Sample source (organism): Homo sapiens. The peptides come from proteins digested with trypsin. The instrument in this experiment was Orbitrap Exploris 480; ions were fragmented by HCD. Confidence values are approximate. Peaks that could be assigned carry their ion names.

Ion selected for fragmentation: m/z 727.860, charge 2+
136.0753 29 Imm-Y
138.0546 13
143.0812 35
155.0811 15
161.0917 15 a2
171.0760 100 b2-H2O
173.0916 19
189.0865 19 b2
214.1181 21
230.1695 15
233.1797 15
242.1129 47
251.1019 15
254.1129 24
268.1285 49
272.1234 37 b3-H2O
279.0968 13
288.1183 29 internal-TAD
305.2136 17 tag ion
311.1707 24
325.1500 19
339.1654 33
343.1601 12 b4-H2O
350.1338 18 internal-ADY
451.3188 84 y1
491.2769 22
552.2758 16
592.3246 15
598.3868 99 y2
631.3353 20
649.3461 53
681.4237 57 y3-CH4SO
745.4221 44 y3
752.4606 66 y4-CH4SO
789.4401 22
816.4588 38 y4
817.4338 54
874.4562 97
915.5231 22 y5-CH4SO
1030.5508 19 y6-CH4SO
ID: TSTADYAM[Oxidation]FK[TMTpro]
Conf.: near certain
Modified residues: oxidation on M8 and a TMTpro tag on K10 | Bond coverage: 5 of 9 | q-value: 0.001 | From protein: Fibrinogen gamma chain (FGG, P02679) | Position in protein: 283-292 | Organism: Homo sapiens | Observed mass: 1453.705 Da | Stretches of unproven order: T1-S2, T3-Y6